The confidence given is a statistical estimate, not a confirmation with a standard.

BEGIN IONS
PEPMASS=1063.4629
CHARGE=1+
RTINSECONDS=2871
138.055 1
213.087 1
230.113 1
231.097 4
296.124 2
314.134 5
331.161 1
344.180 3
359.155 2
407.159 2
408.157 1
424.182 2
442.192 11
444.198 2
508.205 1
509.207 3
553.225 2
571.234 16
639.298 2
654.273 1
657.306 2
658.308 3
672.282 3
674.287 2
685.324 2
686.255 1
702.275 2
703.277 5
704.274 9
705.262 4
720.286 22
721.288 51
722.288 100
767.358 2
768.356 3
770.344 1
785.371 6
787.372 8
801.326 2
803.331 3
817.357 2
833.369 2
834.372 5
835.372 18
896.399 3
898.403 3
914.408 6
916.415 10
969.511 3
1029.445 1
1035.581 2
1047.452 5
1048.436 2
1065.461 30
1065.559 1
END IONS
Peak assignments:
y3+	407.159
y4+	508.205
y6+	720.286
y7+	833.369
b2+	231.097
b3+	344.180
b6+	657.306
b7+	785.371
b8+	914.408
y6-H2O+	702.275
b6-H2O+	639.298
b7-H2O+	767.358
b8-H2O+	896.399
Candidate sequences:
1. TEIPDTQEM (high, 99%)
Theoretical neutral mass: 1062.4539 Da
Precursor mass error: +1.6 ppm
Share of listed intensity explained: 14%
Backbone bonds with an ion: 6 of 8
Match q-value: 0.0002
Protein match: Cap-specific mRNA (nucleoside-2'-O-)-methyltransferase 1 (CMTR1, Q8N1G2)
Protein's organism: Homo sapiens
Neutral mass: 1062.456 Da
Residues whose order the peaks leave open: T1-E2, P4-D5

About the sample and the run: The specimen is from Homo sapiens. Sample details: strain: C8166; material: T cell line cells; treatment: uninfected; extract: HLA class I-bound peptides (W6/32 immunoprecipitation). Digestion: none; peptides measured without protease treatment. The experiment used Orbitrap Fusion Lumos as its mass spectrometer.